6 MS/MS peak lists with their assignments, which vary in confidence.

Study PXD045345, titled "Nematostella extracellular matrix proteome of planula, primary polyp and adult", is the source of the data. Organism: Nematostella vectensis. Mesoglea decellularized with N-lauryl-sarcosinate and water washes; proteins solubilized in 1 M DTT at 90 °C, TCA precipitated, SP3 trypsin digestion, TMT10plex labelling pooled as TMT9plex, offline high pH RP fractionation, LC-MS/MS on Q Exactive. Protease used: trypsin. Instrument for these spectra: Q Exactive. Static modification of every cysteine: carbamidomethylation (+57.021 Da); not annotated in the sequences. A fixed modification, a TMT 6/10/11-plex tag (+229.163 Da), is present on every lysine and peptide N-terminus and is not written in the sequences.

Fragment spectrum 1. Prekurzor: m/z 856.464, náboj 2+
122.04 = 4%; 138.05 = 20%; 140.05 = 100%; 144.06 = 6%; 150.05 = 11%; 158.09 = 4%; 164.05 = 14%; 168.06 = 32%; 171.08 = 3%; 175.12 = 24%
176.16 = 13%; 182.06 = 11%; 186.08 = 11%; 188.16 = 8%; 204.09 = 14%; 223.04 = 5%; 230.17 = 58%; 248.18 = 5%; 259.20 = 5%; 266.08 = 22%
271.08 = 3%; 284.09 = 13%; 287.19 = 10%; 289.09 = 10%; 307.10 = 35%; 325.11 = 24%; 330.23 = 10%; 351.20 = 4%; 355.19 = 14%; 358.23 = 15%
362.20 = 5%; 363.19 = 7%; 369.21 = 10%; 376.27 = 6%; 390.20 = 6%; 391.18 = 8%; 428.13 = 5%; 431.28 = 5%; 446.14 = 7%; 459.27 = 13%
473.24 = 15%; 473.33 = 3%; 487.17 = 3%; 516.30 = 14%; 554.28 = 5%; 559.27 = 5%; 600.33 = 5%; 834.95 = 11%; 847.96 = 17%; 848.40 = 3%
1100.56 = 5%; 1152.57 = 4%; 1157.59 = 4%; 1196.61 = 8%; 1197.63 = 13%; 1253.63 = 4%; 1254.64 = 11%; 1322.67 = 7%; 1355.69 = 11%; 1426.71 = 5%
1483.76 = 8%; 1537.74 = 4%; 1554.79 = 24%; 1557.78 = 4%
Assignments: 175.12: y1, 1196.61: y12, 1253.63: y13, 287.19: b1, 358.23: b2, 459.27: b3, 516.30: b4, 1100.56: b10, 1157.59: b11, 1254.64: b12, 158.09: y1-NH3, 259.20: a1, 330.23: a2, 431.28: a3, 847.96: parent-NH3++, 230.17: whole tag
Peptide: GATGP[Oxidation]P[Oxidation]GTISGPP[Oxidation]GIR
Est. probability: 0.65
Competing matches: another sequence or form 0.35

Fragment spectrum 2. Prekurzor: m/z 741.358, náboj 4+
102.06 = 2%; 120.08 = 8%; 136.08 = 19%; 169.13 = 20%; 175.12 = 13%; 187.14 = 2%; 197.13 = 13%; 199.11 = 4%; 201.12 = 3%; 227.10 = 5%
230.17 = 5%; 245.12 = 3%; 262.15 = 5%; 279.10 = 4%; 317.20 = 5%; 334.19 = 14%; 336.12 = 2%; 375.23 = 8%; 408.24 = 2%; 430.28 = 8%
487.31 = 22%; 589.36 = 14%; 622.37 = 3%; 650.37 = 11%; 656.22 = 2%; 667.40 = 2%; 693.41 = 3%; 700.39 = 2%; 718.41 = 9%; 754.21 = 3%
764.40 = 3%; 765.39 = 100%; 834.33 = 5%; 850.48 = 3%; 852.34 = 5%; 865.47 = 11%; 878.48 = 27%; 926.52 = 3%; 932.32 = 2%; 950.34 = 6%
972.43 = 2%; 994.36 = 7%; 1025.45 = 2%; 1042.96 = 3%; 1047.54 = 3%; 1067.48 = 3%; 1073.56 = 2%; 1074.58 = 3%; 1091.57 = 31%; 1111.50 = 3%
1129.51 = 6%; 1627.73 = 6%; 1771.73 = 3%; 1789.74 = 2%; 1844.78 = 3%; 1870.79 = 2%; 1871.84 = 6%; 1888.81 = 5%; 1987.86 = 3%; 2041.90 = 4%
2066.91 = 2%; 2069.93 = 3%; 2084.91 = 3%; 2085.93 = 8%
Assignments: 175.12: y1, 262.15: y2, 375.23: y3, 589.36: y5, 718.41: y6, 865.47: y7, 1091.57: y9, 1789.74: y15, 1888.81: y16, 1987.86: y17, 2084.91: y18, 1042.96: y18++, 317.20: b1, 430.28: b2, 487.31: b3, 650.37: b4, 765.39: b5, 878.48: b6, 1871.84: b15, 245.12: y2-NH3, 700.39: y6-H2O, 1073.56: y9-H2O, 1771.73: y15-H2O, 1870.79: y16-H2O, 2066.91: y18-H2O, 622.37: a4, 850.48: a6, 169.13: int. PV-CO, 197.13: int. PV, 199.11: int. PE-CO, 201.12: int. LS, 227.10: int. PE, 279.10: int. YD, 336.12: int. GYD, 102.06: E immonium, 120.08: F immonium, 136.08: Y immonium, 230.17: whole tag
Peptide: SLGYDLPVVEEGETDPEFETILSR with a calcium ion in place of two protons (+37.947 Da); the site is not settled
Est. probability: 0.90
Protein: EF-hand domain-containing protein (NEMVEDRAFT_v1g153193, A8DV03)
Species: Nematostella vectensis

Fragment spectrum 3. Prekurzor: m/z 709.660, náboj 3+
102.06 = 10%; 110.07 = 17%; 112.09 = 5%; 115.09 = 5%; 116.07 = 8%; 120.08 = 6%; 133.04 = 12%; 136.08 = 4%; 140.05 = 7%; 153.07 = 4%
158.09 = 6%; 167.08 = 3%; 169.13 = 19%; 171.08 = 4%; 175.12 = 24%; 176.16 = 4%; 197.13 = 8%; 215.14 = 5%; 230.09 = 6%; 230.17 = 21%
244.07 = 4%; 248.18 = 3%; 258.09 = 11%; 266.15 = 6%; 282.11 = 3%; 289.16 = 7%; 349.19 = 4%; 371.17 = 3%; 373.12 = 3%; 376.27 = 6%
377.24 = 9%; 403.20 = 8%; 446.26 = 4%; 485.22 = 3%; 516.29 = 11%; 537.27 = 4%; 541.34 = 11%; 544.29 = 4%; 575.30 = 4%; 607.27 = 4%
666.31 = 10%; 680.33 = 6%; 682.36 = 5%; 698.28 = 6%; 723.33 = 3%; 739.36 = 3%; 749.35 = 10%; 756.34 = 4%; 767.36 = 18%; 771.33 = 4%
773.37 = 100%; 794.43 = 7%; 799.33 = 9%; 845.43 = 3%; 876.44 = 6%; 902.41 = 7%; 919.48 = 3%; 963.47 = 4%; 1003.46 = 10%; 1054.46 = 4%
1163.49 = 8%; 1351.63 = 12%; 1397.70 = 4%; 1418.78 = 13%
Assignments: 175.12: y1, 289.16: y3, 403.20: y4, 516.29: y5, 773.37: y7, 902.41: y8, 1003.46: y9, 1163.49: y10, 377.24: b1, 537.27: b2, 666.31: b3, 767.36: b4, 963.47: b6, 158.09: y1-NH3, 756.34: y7-NH3, 749.35: b4-H2O, 739.36: a4, 169.13: int. PV-CO, 197.13: int. PV, 230.09: int. PC-CO, 258.09: int. PC, 371.17: int. PCL, 485.22: int. PCLN, 102.06: E immonium, 112.09: R-NH3 immonium, 120.08: F immonium, 133.04: C(cam) immonium, 230.17: whole tag
Peptide: FCETPVCTEPCLNGGR isolated at M+1
Est. probability: 0.99
Chemical formula: C85[13C]4H141N24[15N]O29S3
Protein: EGF-like domain-containing protein (NEMVEDRAFT_v1g24372, A7SBY7)
Species: Nematostella vectensis

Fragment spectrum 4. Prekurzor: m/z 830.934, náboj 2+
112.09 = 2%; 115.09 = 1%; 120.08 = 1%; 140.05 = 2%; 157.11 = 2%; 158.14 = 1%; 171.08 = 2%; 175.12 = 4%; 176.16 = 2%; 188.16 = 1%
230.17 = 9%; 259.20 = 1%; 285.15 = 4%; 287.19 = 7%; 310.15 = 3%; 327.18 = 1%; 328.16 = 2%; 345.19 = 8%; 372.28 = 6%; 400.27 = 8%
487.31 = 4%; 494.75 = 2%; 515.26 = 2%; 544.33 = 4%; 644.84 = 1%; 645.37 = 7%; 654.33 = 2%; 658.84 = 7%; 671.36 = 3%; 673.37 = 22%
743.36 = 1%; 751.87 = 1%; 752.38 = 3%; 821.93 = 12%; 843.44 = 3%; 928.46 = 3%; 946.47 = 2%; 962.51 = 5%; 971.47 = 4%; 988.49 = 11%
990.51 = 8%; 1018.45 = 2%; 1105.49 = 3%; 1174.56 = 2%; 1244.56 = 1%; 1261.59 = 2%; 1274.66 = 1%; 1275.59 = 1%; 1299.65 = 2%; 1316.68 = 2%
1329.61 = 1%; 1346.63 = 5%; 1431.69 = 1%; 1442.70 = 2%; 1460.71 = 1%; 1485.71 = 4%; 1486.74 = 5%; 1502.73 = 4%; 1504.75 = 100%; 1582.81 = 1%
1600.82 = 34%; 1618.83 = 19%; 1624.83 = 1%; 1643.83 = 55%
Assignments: 175.12: y1, 345.19: y3, 671.36: y6, 988.49: y9, 494.75: y9++, 1174.56: y11, 1261.59: y12, 287.19: b1, 400.27: b2, 487.31: b3, 544.33: b4, 673.37: b5, 843.44: b7, 990.51: b8, 1316.68: b11, 658.84: b11++, 1486.74: b13, 157.11: y1-H2O, 327.18: y3-H2O, 328.16: y3-NH3, 654.33: y6-NH3, 971.47: y9-NH3, 1244.56: y12-NH3, 1299.65: b11-NH3, 259.20: a1, 372.28: a2, 645.37: a5, 962.51: a8, 821.93: parent-H2O++, 112.09: R-NH3 immonium, 120.08: F immonium, 230.17: whole tag
Peptide: GLSGEP[Oxidation]GFP[Oxidation]GRP[Oxidation]GR
Est. probability: 0.75
Competing matches: another sequence or form 0.25

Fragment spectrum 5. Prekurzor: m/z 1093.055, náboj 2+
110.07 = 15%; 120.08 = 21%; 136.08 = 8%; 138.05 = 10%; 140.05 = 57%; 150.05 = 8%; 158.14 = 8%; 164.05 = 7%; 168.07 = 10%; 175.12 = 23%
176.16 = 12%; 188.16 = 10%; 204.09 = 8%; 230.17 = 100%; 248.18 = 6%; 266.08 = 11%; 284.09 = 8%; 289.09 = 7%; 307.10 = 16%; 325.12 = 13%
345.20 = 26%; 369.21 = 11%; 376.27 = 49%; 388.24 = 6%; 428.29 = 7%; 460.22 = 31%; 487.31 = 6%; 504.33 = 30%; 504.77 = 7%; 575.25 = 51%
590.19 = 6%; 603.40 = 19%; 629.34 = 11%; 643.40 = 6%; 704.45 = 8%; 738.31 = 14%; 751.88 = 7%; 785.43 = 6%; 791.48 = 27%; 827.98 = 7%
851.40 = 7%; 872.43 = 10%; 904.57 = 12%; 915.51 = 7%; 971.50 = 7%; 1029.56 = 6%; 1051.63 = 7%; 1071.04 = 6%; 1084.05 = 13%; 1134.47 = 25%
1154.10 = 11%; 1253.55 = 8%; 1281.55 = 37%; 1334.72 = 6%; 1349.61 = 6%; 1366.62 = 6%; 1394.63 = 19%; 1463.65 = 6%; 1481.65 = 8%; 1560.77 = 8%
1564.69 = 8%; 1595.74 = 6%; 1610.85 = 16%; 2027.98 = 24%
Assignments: 376.27: y1, 504.33: y2, 603.40: y3, 704.45: y4, 791.48: y5, 904.57: y6, 1051.63: y7, 1334.72: y10, 1610.85: y12, 345.20: b1, 460.22: b2, 575.25: b3, 738.31: b4, 851.40: b5, 1134.47: b8, 1281.55: b9, 1394.63: b10, 1481.65: b11, 487.31: y2-NH3, 1463.65: b11-H2O, 1564.69: b12-H2O, 1253.55: a9, 1366.62: a10, 1084.05: parent-H2O++, 284.09: int. N[Ammonia-loss]GE, 120.08: F immonium, 136.08: Y immonium, 230.17: whole tag
Peptide: DDDYLN[Ammonia-loss]GEFISTVQK
Est. probability: 0.70
Competing matches: another sequence or form 0.30

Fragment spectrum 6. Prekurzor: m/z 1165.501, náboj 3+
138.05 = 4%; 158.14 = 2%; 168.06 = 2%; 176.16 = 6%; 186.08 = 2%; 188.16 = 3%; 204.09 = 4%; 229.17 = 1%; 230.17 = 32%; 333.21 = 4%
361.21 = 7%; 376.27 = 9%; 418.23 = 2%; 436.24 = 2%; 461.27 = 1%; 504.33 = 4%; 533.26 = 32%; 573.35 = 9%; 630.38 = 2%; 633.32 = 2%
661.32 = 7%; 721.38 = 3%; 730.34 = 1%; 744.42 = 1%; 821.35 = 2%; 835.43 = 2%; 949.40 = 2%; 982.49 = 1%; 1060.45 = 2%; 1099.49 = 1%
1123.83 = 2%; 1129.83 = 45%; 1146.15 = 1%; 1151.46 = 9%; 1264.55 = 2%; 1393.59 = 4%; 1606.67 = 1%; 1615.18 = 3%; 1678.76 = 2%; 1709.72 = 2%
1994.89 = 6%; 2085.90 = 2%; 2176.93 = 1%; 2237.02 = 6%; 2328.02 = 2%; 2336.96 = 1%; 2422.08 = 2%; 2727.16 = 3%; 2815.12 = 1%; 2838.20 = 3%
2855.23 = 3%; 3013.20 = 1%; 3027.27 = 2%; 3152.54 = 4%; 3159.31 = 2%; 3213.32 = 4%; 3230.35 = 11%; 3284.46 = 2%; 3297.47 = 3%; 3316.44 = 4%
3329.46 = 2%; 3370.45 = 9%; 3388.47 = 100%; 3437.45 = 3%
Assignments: 376.27: y1, 504.33: y2, 721.38: y4, 835.43: y5, 982.49: y6, 361.21: b1, 418.23: b2, 533.26: b3, 661.32: b4, 821.35: b5, 949.40: b6, 1151.46: b8, 1264.55: b9, 1393.59: b10, 1709.72: b12, 333.21: a1, 633.32: a4, 230.17: whole tag
Peptide: MGDQCQSDIECRP[Oxidation]NQQCCFNGCQK
Est. probability: 0.95
Chemical formula: C131[13C]8H222N42[15N]2O49S6
Protein: WAP domain-containing protein (NEMVEDRAFT_v1g113727, A7SCV5)
Species: Nematostella vectensis